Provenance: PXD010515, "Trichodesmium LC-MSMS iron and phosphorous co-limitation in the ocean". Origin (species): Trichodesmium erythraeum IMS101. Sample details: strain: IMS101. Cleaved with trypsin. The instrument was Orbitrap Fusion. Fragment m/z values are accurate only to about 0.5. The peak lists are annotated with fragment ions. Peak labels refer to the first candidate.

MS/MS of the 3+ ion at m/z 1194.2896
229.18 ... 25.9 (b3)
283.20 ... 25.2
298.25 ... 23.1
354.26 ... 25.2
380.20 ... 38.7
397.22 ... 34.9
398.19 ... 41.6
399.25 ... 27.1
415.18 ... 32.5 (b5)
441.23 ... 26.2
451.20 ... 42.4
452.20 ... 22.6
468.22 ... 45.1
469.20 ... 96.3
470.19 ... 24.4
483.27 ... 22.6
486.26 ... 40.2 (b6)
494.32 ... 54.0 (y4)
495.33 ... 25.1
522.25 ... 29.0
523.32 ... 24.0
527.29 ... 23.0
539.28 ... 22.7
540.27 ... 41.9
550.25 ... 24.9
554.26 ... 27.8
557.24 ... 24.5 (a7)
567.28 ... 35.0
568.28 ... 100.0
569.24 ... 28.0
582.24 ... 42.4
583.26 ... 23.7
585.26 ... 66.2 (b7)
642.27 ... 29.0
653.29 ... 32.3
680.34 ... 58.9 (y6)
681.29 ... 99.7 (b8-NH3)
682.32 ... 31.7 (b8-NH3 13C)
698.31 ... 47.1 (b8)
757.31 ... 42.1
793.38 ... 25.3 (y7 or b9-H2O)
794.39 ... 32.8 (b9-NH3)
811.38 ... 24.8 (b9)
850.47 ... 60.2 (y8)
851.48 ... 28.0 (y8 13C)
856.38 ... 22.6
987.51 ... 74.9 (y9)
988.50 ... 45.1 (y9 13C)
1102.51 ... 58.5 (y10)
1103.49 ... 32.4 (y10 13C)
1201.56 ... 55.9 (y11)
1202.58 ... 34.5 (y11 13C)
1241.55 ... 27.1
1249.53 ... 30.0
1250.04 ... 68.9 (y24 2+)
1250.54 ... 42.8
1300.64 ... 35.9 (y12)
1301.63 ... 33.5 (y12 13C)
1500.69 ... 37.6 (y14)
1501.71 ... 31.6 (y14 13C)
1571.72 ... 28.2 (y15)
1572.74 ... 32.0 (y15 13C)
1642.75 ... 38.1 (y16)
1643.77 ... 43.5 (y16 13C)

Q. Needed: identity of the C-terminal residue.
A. The residue is lysine (K).

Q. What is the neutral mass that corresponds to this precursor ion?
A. The neutral mass is 3579.847 Da, from (m/z − 1.00728) × 3.

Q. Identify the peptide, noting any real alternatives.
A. NGGADAVLIASNPLSTQDDVAASLVVDHGISVYAIK (0.99)

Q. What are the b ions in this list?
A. b3, b5, b6, b7, b8 and b9.